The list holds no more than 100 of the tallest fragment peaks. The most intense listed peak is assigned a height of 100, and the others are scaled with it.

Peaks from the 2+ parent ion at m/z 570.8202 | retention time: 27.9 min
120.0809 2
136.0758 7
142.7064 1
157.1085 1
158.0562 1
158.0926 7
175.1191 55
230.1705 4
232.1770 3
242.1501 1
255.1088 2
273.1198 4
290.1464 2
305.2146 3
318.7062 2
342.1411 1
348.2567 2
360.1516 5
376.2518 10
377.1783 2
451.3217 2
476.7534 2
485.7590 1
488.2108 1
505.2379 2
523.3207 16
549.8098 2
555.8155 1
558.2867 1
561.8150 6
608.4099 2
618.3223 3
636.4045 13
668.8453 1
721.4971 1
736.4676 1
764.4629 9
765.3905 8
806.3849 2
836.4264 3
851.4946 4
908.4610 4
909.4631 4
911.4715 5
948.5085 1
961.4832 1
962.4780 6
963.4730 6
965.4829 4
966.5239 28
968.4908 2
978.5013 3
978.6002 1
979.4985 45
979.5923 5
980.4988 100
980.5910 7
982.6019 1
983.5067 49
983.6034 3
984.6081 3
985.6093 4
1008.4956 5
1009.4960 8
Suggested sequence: [+304.2071]-AFLQSDR
Estimated probability: 99%
Modified residues: a TMTpro tag on the N-terminus
Elemental formula: C44[13C]7H82N12[15N]2O15
Error: -0.1 ppm
Cleavages seen: 6 of 6
Observed mass: 1139.626 Da
Interpreted peaks: y1 at 175.1191 | y2 at 290.1464 | y3 at 377.1783 | y4 at 505.2379 | y5 at 618.3223 | y6 at 765.3905 | b1 at 376.2518 | b2 at 523.3207 | b3 at 636.4045 | b4 at 764.4629 | b5 at 851.4946 | b6 at 966.5239 | y1-H2O at 157.1085 | y1-NH3 at 158.0926 | y2-NH3 at 273.1198 | y3-NH3 at 360.1516 | y4-NH3 at 488.2108 | b6-H2O at 948.5085 | a1 at 348.2567 | a3 at 608.4099 | a4 at 736.4676 | prec-H2O^2 at 561.8150 | F immonium at 120.0809 | intact tag at 305.2146

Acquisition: The sample analysed here came from Mus musculus. The sample: extract: streptavidin-enriched biotinylated proteins; fraction: fraction 6. The digestion used trypsin. The technique used to fragment the peptides was HCD.